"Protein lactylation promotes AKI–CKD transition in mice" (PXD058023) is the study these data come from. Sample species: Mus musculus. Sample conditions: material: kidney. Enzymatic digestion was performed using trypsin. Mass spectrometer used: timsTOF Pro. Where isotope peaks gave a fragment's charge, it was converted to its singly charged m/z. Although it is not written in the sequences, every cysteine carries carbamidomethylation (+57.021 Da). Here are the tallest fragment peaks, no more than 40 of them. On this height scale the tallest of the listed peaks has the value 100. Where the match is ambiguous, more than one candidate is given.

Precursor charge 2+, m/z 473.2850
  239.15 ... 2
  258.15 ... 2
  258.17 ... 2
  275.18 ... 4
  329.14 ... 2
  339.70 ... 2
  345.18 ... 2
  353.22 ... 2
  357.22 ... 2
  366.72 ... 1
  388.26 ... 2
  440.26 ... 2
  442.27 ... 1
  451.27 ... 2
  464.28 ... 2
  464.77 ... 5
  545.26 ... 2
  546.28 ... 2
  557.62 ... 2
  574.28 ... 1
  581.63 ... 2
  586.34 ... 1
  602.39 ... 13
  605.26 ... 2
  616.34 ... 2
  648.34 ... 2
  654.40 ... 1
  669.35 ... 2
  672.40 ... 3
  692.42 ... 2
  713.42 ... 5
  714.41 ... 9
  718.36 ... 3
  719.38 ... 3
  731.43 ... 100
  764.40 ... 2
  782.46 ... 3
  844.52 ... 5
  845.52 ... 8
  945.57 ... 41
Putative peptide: TIEK[hydroxyisobutyryl]LQK (confidence 90%)
Formula: C42H76N10O14
Calculated mass: 944.5542 Da
Mass error: +1.3 ppm
Matched intensity: 75%
Bonds covered: 5 of 6
Source protein: Cingulin-like protein 1 (Cgnl1, Q6AW69)
Taxon: Mus musculus
Precursor neutral mass: 944.555 Da
Peak identities:
* 258.15 = y2-17
* 275.18 = y2
* 357.22 = y5-18(2+)
* 388.26 = y3
* 464.28 = p-18(2+)
* 464.77 = p-17(2+)
* 602.39 = y4
* 713.42 = y5-18
* 714.41 = y5-17
* 731.43 = y5
* 844.52 = y6
* 945.57 = p